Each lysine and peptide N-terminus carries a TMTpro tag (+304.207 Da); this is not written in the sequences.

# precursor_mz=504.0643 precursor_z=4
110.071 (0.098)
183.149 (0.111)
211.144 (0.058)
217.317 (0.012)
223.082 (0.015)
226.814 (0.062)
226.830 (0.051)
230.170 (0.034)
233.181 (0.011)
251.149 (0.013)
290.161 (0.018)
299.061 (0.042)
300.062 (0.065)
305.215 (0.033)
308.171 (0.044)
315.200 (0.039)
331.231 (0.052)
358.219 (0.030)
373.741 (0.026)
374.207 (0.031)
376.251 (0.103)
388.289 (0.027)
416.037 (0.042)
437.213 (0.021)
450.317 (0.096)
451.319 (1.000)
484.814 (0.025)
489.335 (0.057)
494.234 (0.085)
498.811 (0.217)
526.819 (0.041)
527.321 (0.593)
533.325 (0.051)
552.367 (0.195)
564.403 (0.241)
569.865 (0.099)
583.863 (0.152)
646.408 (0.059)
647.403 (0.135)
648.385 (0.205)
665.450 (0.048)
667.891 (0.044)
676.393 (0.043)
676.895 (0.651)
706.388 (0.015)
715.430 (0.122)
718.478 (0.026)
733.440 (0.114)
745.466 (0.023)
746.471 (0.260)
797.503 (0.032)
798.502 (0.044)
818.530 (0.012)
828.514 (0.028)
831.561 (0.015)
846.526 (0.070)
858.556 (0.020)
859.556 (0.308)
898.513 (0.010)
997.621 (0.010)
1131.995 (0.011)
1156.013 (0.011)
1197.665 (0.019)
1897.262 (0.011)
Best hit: AISAVIHGLEGPIK
Reliability: 99%
Molecular formula: C80[13C]14H159N19[15N]4O24; Explained intensity: 71%; Bonds covered: 12 of 13; Protein: Copper-containing nitrite reductase (Bd2608, Q6MK08); Taxon: Bdellovibrio bacteriovorus; Measured neutral mass: 2012.228 Da; Order not fixed by the main ion series: S3-A4
Peak identities:
451.319 → y1
564.403 → y2
331.231 → y3++
718.478 → y4
376.251 → b1
489.335 → b2
647.403 → b4
746.471 → b5
859.556 → b6
498.811 → b7++
527.321 → b8++
583.863 → b9++
648.385 → b10++
676.895 → b11++
667.891 → b11-H2O++
831.561 → a6
183.149 → int(PI-CO)
211.144 → int(PI)
251.149 → int(IH)
308.171 → int(IHG)
437.213 → int(HGLE)
110.071 → Imm-H
305.215 → cleaved tag

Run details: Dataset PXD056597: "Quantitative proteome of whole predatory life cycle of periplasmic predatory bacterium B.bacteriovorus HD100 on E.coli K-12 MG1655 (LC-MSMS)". Species: Bdellovibrio bacteriovorus HD100. Sample details: strain: HD100 and K-12 MG1655; material: cell pellet; genotype: wild type; medium: Ca/HEPES buffer. Cleavage enzyme: trypsin. The instrument was Orbitrap Fusion Lumos.